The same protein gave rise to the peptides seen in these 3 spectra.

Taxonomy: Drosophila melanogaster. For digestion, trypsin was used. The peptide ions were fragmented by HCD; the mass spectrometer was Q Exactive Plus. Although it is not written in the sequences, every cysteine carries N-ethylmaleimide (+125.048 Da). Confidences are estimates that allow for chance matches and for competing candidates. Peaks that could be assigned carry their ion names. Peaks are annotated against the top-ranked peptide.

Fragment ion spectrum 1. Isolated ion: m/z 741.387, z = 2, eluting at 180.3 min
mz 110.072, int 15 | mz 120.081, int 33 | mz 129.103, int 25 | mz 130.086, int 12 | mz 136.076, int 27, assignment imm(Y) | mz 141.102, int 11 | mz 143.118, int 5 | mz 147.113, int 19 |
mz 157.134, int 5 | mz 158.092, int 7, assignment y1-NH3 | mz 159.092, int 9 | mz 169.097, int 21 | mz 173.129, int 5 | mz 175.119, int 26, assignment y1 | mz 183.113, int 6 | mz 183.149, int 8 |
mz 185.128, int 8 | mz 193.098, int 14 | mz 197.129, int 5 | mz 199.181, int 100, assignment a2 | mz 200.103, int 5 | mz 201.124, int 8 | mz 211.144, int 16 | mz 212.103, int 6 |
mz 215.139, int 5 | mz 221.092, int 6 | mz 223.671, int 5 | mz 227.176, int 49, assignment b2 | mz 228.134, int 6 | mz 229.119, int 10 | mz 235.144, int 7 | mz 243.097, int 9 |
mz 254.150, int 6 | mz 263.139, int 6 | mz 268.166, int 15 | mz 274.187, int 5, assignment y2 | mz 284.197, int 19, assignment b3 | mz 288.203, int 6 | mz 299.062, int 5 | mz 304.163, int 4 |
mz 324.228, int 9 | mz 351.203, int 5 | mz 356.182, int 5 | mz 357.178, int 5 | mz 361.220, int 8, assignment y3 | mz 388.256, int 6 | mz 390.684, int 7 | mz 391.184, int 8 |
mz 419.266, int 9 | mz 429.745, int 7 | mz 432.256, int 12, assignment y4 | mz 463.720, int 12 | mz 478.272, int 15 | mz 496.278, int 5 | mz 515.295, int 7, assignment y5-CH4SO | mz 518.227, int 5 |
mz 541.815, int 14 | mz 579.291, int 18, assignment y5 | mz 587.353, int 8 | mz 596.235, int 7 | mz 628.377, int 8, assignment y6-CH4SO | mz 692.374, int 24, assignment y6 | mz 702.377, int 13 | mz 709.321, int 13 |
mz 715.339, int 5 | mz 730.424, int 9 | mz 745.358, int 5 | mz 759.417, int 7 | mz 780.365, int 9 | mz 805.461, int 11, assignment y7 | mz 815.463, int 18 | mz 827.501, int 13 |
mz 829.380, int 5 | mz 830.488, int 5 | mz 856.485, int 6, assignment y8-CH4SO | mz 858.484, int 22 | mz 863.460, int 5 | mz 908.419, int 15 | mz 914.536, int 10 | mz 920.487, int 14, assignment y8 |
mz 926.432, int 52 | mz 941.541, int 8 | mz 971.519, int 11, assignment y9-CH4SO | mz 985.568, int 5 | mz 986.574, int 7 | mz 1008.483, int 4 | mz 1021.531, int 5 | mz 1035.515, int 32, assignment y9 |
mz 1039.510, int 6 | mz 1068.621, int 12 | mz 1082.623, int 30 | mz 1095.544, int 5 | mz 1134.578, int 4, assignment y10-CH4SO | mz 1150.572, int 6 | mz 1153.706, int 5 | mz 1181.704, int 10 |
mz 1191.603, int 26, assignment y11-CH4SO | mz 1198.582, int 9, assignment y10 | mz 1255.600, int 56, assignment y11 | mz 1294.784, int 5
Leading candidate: LLGYDDLLM[Oxidation]ASVR (near certain)

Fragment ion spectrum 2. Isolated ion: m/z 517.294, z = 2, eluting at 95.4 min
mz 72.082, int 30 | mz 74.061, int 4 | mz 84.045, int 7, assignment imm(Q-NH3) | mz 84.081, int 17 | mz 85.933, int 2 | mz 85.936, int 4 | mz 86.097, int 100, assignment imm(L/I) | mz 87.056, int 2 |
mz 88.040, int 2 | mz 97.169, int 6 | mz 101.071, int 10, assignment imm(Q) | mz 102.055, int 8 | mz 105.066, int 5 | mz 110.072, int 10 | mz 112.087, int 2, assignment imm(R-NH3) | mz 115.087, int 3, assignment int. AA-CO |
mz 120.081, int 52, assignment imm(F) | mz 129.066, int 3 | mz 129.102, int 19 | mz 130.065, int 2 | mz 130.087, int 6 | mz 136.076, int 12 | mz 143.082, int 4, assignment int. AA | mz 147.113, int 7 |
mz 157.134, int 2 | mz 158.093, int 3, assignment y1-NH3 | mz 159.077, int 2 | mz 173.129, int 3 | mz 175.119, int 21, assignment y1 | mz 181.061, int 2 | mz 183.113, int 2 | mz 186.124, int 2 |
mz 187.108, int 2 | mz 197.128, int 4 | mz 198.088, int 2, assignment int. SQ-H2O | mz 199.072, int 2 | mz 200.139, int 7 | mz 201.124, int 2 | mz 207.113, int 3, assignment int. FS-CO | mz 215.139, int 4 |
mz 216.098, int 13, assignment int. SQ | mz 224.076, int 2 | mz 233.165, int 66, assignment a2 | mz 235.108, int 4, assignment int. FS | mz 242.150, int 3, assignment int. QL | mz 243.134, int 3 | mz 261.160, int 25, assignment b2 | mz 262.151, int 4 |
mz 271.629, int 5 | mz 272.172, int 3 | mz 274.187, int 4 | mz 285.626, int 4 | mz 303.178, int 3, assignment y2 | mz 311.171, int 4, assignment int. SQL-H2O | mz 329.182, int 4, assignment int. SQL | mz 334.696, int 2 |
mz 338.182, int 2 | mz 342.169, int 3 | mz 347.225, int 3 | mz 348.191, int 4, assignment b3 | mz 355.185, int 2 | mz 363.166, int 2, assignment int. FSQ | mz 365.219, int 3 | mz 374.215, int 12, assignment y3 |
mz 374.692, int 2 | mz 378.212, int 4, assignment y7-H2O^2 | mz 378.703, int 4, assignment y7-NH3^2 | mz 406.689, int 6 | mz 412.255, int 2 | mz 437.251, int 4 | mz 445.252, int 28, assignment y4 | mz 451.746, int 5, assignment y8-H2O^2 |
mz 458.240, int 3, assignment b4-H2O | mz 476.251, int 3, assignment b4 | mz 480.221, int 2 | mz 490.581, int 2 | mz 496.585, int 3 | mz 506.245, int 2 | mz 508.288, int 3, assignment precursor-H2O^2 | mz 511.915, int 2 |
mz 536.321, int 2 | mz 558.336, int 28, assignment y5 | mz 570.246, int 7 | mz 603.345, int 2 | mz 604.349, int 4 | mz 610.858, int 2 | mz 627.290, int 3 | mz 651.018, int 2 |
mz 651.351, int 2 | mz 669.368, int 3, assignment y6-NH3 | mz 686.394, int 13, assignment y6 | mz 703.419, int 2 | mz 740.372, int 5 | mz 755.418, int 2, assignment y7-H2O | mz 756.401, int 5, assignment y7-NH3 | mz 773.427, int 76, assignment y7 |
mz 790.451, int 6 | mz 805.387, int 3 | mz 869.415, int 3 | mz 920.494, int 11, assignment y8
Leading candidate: LFSQLAAQR (near certain)

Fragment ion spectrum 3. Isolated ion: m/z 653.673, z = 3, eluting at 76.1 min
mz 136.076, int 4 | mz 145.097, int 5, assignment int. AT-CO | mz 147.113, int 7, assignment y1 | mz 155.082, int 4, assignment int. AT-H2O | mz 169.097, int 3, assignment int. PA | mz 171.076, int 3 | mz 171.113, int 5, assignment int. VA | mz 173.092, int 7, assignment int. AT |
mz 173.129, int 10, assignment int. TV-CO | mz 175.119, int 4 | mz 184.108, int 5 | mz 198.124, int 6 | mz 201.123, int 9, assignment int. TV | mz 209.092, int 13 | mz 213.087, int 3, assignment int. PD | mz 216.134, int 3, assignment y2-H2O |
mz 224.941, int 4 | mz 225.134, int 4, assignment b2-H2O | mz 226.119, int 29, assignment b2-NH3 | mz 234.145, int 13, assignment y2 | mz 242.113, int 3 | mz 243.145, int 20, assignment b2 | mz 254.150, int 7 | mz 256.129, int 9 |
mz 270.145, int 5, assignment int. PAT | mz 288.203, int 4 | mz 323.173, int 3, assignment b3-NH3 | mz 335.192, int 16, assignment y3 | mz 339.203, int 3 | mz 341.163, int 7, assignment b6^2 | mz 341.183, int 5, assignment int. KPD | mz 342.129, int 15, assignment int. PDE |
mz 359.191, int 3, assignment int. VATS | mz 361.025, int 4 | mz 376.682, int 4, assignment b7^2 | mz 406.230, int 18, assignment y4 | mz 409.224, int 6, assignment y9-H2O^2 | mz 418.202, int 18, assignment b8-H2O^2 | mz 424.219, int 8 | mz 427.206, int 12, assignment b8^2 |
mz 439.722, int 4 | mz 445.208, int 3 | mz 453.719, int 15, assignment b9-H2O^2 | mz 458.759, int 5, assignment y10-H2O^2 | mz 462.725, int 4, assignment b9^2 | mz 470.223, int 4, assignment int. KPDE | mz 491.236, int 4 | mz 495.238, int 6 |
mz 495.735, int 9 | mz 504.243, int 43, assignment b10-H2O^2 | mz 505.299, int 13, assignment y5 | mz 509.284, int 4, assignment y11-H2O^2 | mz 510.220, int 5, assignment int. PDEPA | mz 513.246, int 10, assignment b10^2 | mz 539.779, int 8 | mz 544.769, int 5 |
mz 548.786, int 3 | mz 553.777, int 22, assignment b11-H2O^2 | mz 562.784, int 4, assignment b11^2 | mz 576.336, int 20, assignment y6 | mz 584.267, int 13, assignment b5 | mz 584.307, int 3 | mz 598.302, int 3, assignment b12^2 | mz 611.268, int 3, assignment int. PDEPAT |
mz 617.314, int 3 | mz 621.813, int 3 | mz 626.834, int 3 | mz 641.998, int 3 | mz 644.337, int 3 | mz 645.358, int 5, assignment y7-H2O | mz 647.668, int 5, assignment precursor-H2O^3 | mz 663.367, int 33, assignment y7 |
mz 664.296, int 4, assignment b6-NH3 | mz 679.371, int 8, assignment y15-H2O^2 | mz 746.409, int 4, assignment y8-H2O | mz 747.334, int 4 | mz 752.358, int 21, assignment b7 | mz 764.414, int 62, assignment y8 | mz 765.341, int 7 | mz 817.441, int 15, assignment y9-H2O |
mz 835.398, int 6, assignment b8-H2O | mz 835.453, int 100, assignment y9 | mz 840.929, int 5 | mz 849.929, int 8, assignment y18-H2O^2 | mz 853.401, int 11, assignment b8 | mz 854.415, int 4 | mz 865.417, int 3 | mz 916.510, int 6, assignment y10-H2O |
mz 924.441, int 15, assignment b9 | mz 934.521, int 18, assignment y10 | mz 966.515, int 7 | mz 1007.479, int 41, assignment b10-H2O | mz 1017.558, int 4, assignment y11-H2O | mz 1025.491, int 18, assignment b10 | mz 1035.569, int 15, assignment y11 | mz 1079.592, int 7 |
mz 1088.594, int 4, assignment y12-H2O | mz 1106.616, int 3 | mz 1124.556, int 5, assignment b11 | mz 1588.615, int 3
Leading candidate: NKPDEPATATVATSAVATSK (near certain)

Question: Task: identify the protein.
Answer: LD33689p (R5_2R:11947059..11948303, Q7K4L9).

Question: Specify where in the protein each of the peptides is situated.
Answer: LLGYDDLLMASVR (272-284), LFSQLAAQR (542-550), NKPDEPATATVATSAVATSK (834-853).

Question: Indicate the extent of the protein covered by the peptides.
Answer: 42 of 960 residues; coverage 4%.